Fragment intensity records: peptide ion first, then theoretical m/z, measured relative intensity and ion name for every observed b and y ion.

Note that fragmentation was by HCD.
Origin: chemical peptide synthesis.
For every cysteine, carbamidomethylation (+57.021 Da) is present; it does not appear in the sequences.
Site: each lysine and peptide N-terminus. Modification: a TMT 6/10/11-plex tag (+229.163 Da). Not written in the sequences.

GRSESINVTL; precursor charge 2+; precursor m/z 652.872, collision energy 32
132.102 : 4 [y1] / 233.150 : 34 [y2] / 332.218 : 2 [y3] / 373.703 : 4 [b5++] / 430.245 : 6 [b6++] / 443.293 : 2 [b2] /
487.267 : 100 [b7++] / 536.801 : 88 [b8++] / 587.325 : 92 [b9++] / 659.367 : 3 [b4] / 746.399 : 2 [b5] / 859.484 : 6 [b6] /
973.526 : 20 [b7] / 1072.595 : 11 [b8] / 1173.642 : 1 [b9]

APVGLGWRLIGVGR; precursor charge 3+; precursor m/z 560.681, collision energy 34
175.119 : 37 [y1] / 232.140 : 8 [y2] / 301.207 : 71 [b1] / 331.209 : 5 [y3] / 388.230 : 42 [y4] / 398.260 : 3 [b2] /
478.793 : 5 [y8++] / 497.328 : 11 [b3] / 501.314 : 32 [y5] / 507.304 : 5 [y9++] / 533.822 : 37 [b8++] / 554.350 : 53 [b4] /
563.846 : 3 [y10++] / 590.364 : 13 [b9++] / 592.357 : 8 [y11++] / 614.398 : 39 [y6] / 641.891 : 3 [y12++] / 646.906 : 16 [b10++] /
667.434 : 24 [b5] / 675.416 : 26 [b11++] / 690.417 : 100 [y13++] / 724.456 : 26 [b6] / 724.951 : 26 [b12++] / 753.461 : 53 [b13++]

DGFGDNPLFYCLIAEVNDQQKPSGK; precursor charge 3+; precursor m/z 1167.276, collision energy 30
345.197 : 24 [b1] / 376.276 : 31 [y1] / 549.287 : 12 [b3] / 615.882 : 100 [y7++] / 617.382 : 98 [y4] / 673.396 : 18 [y8++] /
721.335 : 98 [b5] / 730.417 : 25 [y9++] / 779.951 : 25 [y10++] / 835.378 : 63 [b6] / 844.473 : 19 [y11++] / 879.991 : 27 [y12++] /
936.533 : 18 [y13++] / 993.075 : 13 [y14++] / 1045.515 : 28 [b8] / 1073.091 : 23 [y15++] / 1154.622 : 32 [y16++] / 1192.584 : 49 [b9] /
1228.156 : 19 [y17++] / 1230.757 : 15 [y7] / 1333.225 : 39 [y19++] / 1355.647 : 19 [b10] / 1390.246 : 65 [y20++] / 1459.827 : 29 [y9] /
1558.895 : 14 [y10] / 1628.762 : 16 [b12] / 1758.975 : 14 [y12]

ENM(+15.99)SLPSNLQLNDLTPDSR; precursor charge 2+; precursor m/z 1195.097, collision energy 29
262.151 : 100 [y2] / 359.213 : 12 [b1] / 474.231 : 25 [y4] / 575.278 : 12 [y5] / 688.362 : 50 [y6] / 707.323 : 12 [b4] /
820.407 : 50 [b5] / 917.432 : 12 [y8] / 1569.787 : 62 [y14]

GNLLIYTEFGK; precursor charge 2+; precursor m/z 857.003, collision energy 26
287.192 : 8 [b1] / 376.276 : 20 [y1] / 401.235 : 16 [b2] / 433.297 : 36 [y2] / 514.319 : 45 [b3] / 580.366 : 48 [y3] /
627.403 : 85 [b4] / 709.408 : 24 [y4] / 740.487 : 100 [b5] / 810.456 : 54 [y5] / 903.550 : 40 [b6] / 973.519 : 100 [y6] /
1004.598 : 15 [b7] / 1086.603 : 62 [y7] / 1133.640 : 35 [b8] / 1199.687 : 33 [y8] / 1280.709 : 17 [b9] / 1337.730 : 9 [b10] /
1426.814 : 3 [y10]

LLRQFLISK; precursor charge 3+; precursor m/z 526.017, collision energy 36
306.723 : 33 [b3++] / 343.254 : 8 [b1] / 370.753 : 8 [b4++] / 376.276 : 25 [y1] / 444.287 : 17 [b5++] / 456.338 : 8 [b2] /
463.308 : 100 [y2] / 500.829 : 25 [b6++] / 557.371 : 17 [b7++] / 576.392 : 67 [y3] / 612.439 : 8 [b3] / 617.398 : 8 [y8++] /
689.476 : 25 [y4] / 836.544 : 17 [y5] / 964.603 : 8 [y6]

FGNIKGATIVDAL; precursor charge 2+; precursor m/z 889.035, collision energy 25
377.239 : 4 [b1] / 417.234 : 1 [y4] / 538.337 : 2 [b6++] / 548.303 : 2 [b3] / 573.855 : 6 [b7++] / 624.379 : 11 [b8++] /
661.387 : 3 [b4] / 672.408 : 1 [y11++] / 680.921 : 26 [b9++] / 730.456 : 36 [b10++] / 787.969 : 100 [b11++] / 823.488 : 41 [b12++] /
1018.645 : 2 [b5] / 1116.683 : 1 [y9] / 1400.831 : 1 [y12]

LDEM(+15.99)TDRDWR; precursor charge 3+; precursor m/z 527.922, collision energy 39
175.119 : 30 [y1] / 316.667 : 10 [y4++] / 343.254 : 12 [b1] / 361.198 : 100 [y2] / 374.180 : 10 [y5++] / 458.281 : 47 [b2] /
476.225 : 7 [y3] / 587.324 : 20 [b3]

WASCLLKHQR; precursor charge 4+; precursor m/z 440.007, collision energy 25
175.119 : 14 [y1] / 220.622 : 6 [y3++] / 266.503 : 3 [y4+++] / 303.178 : 8 [y2] / 304.198 : 5 [y5+++] / 341.892 : 5 [y6+++] /
395.236 : 3 [y7+++] / 399.251 : 48 [y4++] / 424.247 : 8 [y8+++] / 447.926 : 3 [y9+++] / 455.793 : 100 [y5++] / 485.616 : 3 [b8+++] /
487.287 : 31 [b2] / 512.335 : 75 [y6++] / 528.302 : 6 [b9+++] / 574.319 : 25 [b3] / 592.350 : 41 [y7++] / 635.866 : 14 [y8++] /
659.391 : 11 [b7++] / 671.385 : 3 [y9++] / 734.349 : 28 [b4] / 847.433 : 11 [b5]

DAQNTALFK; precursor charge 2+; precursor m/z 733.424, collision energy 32
345.197 : 84 [b1] / 376.276 : 49 [y1] / 416.234 : 23 [b2] / 523.344 : 65 [y2] / 544.293 : 38 [b3] / 636.428 : 40 [y3] /
658.336 : 35 [b4] / 707.465 : 41 [y4] / 759.383 : 45 [b5] / 808.513 : 32 [y5] / 830.421 : 81 [b6] / 922.556 : 49 [y6] /
943.505 : 100 [b7] / 1050.615 : 24 [y7] / 1090.573 : 58 [b8] / 1121.652 : 63 [y8]

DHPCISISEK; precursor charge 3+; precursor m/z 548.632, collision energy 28
241.632 : 1 [b2++] / 296.679 : 2 [y3++] / 345.197 : 7 [b1] / 353.221 : 1 [y4++] / 370.173 : 57 [b4++] / 376.276 : 19 [y1] /
426.715 : 39 [b5++] / 453.279 : 1 [y6++] / 470.231 : 46 [b6++] / 482.256 : 79 [b2] / 505.318 : 25 [y2] / 526.773 : 9 [b7++] /
570.289 : 9 [b8++] / 579.309 : 8 [b3] / 581.821 : 45 [y8++] / 592.350 : 100 [y3] / 634.811 : 3 [b9++] / 705.434 : 26 [y4] /
739.339 : 5 [b4] / 792.466 : 53 [y5] / 852.424 : 4 [b5] / 905.551 : 16 [y6] / 939.456 : 3 [b6]